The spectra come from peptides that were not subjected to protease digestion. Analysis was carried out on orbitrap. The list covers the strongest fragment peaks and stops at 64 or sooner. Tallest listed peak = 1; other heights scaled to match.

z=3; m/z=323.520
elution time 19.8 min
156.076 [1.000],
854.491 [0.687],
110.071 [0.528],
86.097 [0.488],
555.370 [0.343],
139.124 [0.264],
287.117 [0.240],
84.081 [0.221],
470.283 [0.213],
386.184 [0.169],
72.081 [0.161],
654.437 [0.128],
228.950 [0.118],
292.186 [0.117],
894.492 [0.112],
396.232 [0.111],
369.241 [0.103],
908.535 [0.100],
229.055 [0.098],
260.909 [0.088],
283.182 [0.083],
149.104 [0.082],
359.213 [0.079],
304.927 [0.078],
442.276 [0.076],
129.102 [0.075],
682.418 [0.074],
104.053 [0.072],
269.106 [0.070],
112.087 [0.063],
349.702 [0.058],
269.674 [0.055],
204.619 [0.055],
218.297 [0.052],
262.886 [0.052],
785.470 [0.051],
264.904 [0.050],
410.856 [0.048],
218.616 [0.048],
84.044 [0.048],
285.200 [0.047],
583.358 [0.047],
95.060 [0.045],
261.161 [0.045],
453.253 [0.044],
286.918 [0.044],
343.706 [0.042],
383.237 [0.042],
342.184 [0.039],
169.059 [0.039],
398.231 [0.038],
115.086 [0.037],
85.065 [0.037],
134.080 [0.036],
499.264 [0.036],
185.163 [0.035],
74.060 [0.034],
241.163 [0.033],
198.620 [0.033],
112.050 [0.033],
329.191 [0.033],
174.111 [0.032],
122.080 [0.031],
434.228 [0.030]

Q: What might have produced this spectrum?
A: GQRKIVMH
Conf.: 0.99

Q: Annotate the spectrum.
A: 156.076 (y1), 287.117 (y2), 386.184 (y3), 499.264 (y4), 342.184 (b3), 470.283 (b4), 583.358 (b5), 292.186 (b5++), 269.106 (y2-H2O), 894.492 (y7-NH3), 169.059 (b2-NH3), 453.253 (b4-NH3), 283.182 (b5-H2O++), 398.231 (b7-H2O++), 555.370 (a5), 285.200 (int. RK), 72.081 (Imm-V), 84.044 (Imm-Q-NH3), 84.081 (Imm-K-NH3), 86.097 (Imm-L/I), 104.053 (Imm-M), 110.071 (Imm-H), 112.087 (Imm-R-NH3)

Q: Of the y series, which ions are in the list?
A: y1, y2, y3 and y4.